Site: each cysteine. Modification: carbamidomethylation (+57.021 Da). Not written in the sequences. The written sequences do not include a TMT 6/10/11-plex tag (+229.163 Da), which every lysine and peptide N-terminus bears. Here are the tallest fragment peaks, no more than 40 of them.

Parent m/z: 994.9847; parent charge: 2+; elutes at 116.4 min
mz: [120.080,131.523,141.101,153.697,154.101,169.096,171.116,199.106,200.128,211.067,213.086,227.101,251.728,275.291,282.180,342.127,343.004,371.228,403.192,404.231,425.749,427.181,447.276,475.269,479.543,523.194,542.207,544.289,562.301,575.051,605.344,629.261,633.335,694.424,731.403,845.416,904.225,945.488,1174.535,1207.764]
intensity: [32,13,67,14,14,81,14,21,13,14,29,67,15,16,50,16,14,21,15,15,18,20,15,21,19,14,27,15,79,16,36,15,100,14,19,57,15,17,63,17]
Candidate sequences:
* SSASAPDVDDPEAFPALA - probable
PTMs: only the fixed ones; Formula: C84[13C]4H134N19[15N]O32; Mass error: -1.5 ppm; Source protein: SERPINE1 mRNA-binding protein 1 (SERBP1, Q8NC51); Species: Homo sapiens; Measured neutral mass: 1987.955 Da; Residues the ladder does not order: S1-S2, P6-D7, V8-D10, P11-F14, P15-A18
Explained peaks: immonium F (120.08), internal-PAL (282.18), internal-DPE (342.13), y4 (371.23), b2 (404.23), internal-PDVD (427.18), a3 (447.28), b3 (475.27), internal-PDVDD (542.21), b4-H2O (544.29), b4 (562.30), a5 (605.34), b5 (633.34), b7 (845.42), b10 (1174.54)

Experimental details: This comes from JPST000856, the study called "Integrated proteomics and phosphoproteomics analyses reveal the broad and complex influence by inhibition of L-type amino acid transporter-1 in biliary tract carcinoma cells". The sample was obtained from Homo sapiens. Experimental condition: strain: KKU-055; material: biliary tract cancer cells; extract: whole proteome. Cleavage enzyme: trypsin. For these measurements the instrument was Q Exactive.